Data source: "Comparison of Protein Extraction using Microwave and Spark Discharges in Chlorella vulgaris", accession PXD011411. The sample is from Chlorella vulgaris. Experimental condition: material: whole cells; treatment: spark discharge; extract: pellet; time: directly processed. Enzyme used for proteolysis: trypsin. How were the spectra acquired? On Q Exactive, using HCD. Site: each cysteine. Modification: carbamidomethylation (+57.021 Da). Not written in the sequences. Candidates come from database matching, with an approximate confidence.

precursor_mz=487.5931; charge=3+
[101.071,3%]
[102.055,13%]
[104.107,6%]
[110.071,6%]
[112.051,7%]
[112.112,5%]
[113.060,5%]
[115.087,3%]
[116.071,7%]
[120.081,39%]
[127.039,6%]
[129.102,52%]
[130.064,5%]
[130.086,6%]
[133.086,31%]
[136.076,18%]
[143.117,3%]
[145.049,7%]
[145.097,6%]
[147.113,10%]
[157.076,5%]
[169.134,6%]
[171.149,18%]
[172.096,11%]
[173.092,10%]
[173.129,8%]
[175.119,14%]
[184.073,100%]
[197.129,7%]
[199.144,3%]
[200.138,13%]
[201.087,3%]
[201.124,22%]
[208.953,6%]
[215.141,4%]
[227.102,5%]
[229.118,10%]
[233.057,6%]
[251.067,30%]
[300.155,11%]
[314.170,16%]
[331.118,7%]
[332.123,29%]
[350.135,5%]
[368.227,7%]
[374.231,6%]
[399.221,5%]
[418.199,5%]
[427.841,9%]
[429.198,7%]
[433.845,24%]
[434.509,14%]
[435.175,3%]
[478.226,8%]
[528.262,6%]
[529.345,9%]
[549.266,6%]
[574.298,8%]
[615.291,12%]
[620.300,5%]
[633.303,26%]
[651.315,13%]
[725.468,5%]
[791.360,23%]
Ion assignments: 350.135 y2 +W[Oxidation]E; 478.226 y3 +K; 549.266 y4 +A; 620.300 y5 +A; 574.298 y10^2; 199.144 b2 +VV; 314.170 b3 +D; 332.123 y2-H2O; 171.149 a2; 102.055 immonium E
Potential peptides:
* VVDLAEITAAKW[Oxidation]E 0.40
Observed mass: 1459.757 Da